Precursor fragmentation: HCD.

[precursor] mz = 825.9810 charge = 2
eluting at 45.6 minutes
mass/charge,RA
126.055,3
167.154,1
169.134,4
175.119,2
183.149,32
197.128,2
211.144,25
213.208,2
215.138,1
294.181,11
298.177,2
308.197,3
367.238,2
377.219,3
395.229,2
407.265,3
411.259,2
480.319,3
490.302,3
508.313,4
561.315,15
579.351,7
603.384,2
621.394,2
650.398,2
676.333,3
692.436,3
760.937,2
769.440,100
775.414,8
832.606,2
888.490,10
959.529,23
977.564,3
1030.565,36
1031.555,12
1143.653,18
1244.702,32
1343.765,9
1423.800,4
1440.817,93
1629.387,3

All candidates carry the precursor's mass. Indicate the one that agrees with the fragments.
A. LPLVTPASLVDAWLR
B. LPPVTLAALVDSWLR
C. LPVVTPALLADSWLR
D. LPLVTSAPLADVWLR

Answer: B (LPPVTLAALVDSWLR). Matched b and y ions: 8 for A, 18 for B, 6 for C and 4 for D.

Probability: 99%
Peak identities:
169.134 int PV-CO
175.119 y1
183.149 a2
197.128 int PV
211.144 b2
215.138 int TL
294.181 int PPV
298.177 int PVT
308.197 b3
395.229 int PPVT
407.265 b4
411.259 int PVTL
480.319 a5
490.302 b5-H2O
508.313 b5
561.315 y4
579.351 int PPVTLA
603.384 b6-H2O
621.394 b6
676.333 y5
692.436 b7
769.440 y14^2
775.414 y6
888.490 y7
959.529 y8
1030.565 y9
1143.653 y10
1244.702 y11
1343.765 y12
1423.800 y13-NH3
1440.817 y13